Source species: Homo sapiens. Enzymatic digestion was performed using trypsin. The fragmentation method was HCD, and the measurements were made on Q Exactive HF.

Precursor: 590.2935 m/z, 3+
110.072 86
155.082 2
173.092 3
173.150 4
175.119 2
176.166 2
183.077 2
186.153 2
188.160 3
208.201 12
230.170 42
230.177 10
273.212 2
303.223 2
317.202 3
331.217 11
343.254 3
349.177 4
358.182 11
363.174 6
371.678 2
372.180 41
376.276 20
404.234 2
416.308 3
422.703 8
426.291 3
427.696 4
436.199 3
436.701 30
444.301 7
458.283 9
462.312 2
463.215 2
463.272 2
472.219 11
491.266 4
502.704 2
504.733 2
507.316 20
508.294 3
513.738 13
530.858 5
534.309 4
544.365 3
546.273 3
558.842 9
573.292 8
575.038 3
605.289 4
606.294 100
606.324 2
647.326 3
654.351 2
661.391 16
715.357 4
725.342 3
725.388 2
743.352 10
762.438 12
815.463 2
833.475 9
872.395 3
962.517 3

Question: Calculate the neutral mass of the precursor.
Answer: Evaluating 3 × (m/z − 1.00728) gives 1767.859 Da.

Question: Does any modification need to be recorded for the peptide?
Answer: Yes; a TMT 6/10/11-plex tag on the N-terminus, oxidation on M10 and a TMT 6/10/11-plex tag on K12.

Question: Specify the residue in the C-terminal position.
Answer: Residue: lysine (K).

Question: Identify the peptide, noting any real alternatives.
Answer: [TMT6plex]-SSSDHEATAM[Oxidation]MK[TMT6plex]
Confidence: 0.98

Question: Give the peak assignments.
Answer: 606.294 (b4), 110.072 (H immonium), 230.170 (intact tag), 372.180 (b5(2+)), 436.701 (b6(2+)), 376.276 (y1), 507.316 (y2), 661.391 (y4-CH4SO), 513.738 (b8-H2O(2+)), 762.438 (y5-CH4SO), 472.219 (b7(2+)), 743.352 (b5), 833.475 (y6-CH4SO), 573.292 (y8-H2O(2+)), 363.174 (b5-H2O(2+)), 491.266 (b3), 715.357 (a5), 427.696 (b6-H2O(2+)), 872.395 (b6), 173.092 (AT internal), 317.202 (b1), 725.342 (b5-H2O), 962.517 (y7-CH4SO), 654.351 (y3), 463.215 (b7-H2O(2+)), 725.388 (y4), 155.082 (AT-H2O internal), 463.272 (a3), 404.234 (b2)

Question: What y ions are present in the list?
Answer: y1, y2, y3 and y4.

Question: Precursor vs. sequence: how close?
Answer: By calculation the m/z is 590.2918, which means an error of +2.8 ppm.